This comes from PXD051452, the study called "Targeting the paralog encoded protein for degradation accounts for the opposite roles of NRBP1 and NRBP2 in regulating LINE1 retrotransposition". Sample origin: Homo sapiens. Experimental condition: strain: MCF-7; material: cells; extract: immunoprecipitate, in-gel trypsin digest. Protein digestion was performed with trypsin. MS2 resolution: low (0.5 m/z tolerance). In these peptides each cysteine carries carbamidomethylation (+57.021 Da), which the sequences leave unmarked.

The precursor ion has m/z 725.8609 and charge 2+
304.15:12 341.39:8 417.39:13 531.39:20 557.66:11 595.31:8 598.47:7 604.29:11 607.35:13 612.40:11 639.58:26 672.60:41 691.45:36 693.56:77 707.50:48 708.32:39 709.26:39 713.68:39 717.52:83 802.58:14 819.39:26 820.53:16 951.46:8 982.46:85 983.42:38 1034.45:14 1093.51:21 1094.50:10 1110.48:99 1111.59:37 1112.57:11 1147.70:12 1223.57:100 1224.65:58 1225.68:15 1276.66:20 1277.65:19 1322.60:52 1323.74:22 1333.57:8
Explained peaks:
y2 +ER 304.15
y3 +L 417.39
y4 +N 531.39
y5 +C 691.45
y6 +Q 819.39
y7 +M[+31.9898] 982.46
y8 +Q 1110.48
y9 +I 1223.57
y9 2+ 612.40
y10 +V 1322.60
b3 +KVI 341.39
b8 1034.45
b9 +L 1147.70
b10 +E 1276.66
y8-NH3 1093.51
y6 isotope 820.53
y7 isotope 983.42
y8-NH3 isotope 1094.50
y8 isotope 1111.59
y9 isotope 1224.65
b10 isotope 1277.65
y10 isotope 1323.74
Likeliest peptide: KVIQM[+31.9898]QCNLER [0.90]
Modifications: dioxidation on M5 | Precursor mass error: +0.3 ppm | Explained intensity: 59% | Order not shown by the fragments: none